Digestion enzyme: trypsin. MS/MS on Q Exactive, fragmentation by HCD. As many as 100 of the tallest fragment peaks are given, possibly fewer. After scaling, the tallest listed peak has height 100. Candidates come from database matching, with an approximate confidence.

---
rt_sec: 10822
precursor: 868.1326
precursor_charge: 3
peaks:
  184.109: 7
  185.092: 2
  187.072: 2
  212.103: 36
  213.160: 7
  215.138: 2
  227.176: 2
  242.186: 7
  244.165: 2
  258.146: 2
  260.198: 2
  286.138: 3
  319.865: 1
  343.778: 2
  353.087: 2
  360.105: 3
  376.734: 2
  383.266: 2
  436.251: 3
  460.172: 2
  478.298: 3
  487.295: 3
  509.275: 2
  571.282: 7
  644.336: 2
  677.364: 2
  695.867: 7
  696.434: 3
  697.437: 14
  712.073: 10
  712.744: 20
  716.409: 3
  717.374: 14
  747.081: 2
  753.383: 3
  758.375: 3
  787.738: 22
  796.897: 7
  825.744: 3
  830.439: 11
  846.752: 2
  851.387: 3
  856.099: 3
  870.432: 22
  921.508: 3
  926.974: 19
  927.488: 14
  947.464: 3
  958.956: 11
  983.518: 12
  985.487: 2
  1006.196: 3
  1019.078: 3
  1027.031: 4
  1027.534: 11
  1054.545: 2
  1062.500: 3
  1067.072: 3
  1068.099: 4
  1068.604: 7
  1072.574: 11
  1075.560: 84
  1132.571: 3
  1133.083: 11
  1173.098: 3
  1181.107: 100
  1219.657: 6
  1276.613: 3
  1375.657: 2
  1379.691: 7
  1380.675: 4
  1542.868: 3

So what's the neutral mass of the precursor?
That works out to 2601.376 Da: (m/z − 1.00728) × 3.

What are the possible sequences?
1. LKPNPSLLFSDVYQEMPAQLRR (very strong, 99%)

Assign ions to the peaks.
[(184.109, "internal-PN-CO"), (185.092, "internal-PS"), (212.103, "internal-PN"), (227.176, "internal-LL"), (242.186, "b2"), (436.251, "y7++"), (509.275, "internal-PNPSL"), (695.867, "y11++"), (753.383, "y12++"), (787.738, "y20+++"), (796.897, "y13++"), (830.439, "y21+++"), (870.432, "y14++"), (926.974, "y15++"), (983.518, "y16++"), (1027.031, "y17++"), (1075.560, "y18++"), (1132.571, "y19++"), (1181.107, "y20++")]